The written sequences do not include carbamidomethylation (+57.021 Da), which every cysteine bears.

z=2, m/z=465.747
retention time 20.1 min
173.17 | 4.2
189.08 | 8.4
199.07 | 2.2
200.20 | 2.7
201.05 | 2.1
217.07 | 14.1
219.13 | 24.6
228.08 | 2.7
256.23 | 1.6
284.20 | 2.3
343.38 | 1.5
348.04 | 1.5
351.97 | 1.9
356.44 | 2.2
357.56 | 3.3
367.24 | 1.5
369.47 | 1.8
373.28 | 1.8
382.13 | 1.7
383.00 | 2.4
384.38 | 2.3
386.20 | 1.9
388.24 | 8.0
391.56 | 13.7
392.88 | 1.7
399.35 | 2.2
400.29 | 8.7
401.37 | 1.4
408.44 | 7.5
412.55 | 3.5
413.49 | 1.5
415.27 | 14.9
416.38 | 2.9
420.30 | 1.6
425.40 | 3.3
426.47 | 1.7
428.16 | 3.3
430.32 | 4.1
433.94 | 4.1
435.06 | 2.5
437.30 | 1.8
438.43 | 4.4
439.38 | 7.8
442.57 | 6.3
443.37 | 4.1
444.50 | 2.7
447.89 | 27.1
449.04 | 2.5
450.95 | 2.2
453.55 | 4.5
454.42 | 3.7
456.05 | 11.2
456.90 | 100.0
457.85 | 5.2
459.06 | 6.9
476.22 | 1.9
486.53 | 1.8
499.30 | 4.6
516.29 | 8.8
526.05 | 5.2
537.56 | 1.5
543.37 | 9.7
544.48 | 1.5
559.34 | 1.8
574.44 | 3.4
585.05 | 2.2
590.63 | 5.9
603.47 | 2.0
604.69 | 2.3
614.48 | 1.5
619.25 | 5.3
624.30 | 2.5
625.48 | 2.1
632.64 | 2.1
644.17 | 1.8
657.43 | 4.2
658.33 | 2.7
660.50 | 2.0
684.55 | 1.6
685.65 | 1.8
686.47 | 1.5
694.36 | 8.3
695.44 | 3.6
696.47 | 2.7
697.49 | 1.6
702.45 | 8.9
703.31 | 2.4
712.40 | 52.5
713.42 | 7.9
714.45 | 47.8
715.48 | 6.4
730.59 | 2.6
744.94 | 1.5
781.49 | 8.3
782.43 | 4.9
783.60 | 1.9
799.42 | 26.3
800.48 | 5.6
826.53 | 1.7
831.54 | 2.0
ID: DTGNKPVSL (confident)
Share of listed intensity explained: 58% | Species: Bacillus subtilis | Measured neutral mass: 929.479 Da
Fragment assignments: a2 189.08, b2-H2O 199.07, b2 217.07, y2 219.13, b4 388.24, b8(2+) 400.29, y4 415.27, y4 iso1 416.38, precursor-H2O(2+) 456.90, b5-NH3 499.30, b5 516.29, y5 543.37, y5 iso1 544.48, y6 657.43, b7-H2O 694.36, b7 712.40, b7 iso1 713.42, y7 714.45, y7 iso1 715.48, b8-H2O 781.49, b8 799.42, b8 iso1 800.48

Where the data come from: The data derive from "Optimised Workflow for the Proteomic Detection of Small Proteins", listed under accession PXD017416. Organism(s): Bacillus subtilis subsp. subtilis str. 168. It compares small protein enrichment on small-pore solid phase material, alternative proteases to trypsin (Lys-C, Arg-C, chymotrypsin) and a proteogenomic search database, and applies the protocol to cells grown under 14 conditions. Recorded for this sample: strain: 168 trp+; material: cells (intracellular proteins); extract: Lys-C digest; method: LTQ Orbitrap Elite, CID. For digestion, trypsin was used. Fragment ions were generated by CID. Fragment m/z values are accurate only to about 0.5.